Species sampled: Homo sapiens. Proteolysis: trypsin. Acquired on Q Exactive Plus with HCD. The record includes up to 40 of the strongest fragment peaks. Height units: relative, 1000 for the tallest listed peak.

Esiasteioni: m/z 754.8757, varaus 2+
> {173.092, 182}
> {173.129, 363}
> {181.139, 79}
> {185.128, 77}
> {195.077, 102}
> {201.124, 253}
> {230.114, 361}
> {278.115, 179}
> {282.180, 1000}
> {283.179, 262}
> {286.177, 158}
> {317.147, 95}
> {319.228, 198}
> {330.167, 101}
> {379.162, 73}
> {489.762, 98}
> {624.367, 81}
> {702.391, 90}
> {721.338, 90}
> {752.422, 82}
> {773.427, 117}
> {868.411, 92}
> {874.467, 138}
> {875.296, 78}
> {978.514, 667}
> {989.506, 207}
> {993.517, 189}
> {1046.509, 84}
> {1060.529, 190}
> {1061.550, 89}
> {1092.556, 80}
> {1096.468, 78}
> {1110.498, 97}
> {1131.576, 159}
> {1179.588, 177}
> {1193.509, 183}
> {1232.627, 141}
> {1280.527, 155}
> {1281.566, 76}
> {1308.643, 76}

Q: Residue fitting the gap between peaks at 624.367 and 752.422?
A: Gap of 128.055 observed, consistent with residue mass 128.059 for glutamine (Q).

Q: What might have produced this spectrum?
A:
1) SLESNPEQLQAMR[Label:13C(6)] (high)

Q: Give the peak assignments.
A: 978.51 y8; 173.13 a2; 201.12 b2; 1179.59 y10; 330.17 b3; 489.76 y8++; 752.42 y6; 624.37 y5; 1092.56 y9; 181.14 y1; 1308.64 y11

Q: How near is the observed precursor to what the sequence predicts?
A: The error is -1.8 ppm relative to the theoretical m/z of 754.8771.

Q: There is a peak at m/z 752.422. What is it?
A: The signal at m/z 752.422 is annotated y6: the last 6 residues (QLQAMR), charge 1+.

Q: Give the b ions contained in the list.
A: b2 and b3.